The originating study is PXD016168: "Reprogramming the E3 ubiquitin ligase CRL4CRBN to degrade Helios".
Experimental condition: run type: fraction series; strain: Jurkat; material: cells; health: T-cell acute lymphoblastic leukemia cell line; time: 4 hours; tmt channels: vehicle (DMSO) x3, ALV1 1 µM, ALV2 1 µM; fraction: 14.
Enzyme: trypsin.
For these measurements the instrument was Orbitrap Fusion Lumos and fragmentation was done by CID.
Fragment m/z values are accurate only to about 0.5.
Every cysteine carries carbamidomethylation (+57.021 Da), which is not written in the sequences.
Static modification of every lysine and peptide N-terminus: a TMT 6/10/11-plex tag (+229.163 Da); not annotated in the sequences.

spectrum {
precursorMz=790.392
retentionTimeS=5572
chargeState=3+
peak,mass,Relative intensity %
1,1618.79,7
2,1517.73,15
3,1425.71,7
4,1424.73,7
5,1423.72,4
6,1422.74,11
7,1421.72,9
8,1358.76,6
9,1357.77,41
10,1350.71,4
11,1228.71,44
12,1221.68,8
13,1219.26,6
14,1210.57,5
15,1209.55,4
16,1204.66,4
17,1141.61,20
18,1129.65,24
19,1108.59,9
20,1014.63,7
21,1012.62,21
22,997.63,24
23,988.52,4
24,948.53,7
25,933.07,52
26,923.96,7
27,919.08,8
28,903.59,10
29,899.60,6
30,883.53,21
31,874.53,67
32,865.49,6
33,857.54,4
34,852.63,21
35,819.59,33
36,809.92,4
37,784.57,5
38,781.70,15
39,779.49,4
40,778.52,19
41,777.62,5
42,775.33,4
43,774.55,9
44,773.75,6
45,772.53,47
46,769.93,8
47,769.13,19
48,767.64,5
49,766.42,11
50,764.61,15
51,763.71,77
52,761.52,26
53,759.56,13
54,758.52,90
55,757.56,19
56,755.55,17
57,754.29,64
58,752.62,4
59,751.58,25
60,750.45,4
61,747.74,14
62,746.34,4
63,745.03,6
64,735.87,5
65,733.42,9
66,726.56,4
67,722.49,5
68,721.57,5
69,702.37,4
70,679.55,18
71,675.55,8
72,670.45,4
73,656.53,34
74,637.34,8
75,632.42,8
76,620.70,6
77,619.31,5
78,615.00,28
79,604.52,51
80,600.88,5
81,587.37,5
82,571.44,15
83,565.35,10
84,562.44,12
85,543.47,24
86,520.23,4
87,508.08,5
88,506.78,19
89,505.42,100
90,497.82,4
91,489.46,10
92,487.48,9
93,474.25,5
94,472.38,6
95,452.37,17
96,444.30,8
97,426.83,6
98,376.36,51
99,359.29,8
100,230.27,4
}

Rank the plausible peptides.
DVVIQDDDVECTM[Oxidation]VEK
ID confidence: 0.99
Lower-ranked matches: none in contention

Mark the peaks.
376.36 y1; 426.83 y5^2; 444.30 b2; 487.48 y2-18; 505.42 y2; 543.47 b3; 565.35 b8^2; 571.44 y7^2; 604.52 y3; 615.00 b9^2; 656.53 b4; 679.55 b10^2; 733.42 y4-18; 735.87 y10^2; 750.45 b11-18^2; 751.58 y4; 752.62 y4 isotope; 784.57 b5; 809.92 b12^2; 852.63 y5; 857.54 y12^2; 874.53 b13-18^2; 883.53 b13^2; 899.60 b6; 933.07 b14^2; 988.52 b15-18^2; 997.63 b7-17 or b15^2; 1012.62 y6; 1014.63 b7; 1129.65 b8; 1141.61 y7; 1228.71 b9; 1357.77 b10; 1358.76 b10 isotope; 1517.73 b11; 1618.79 b12

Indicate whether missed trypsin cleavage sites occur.
There are none.

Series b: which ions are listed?
b2, b3, b4, b5, b6, b7, b8, b9, b10, b11, b12, b13 and b14.

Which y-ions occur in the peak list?
y1, y2, y3, y4, y5, y6, y7, y10 and y12.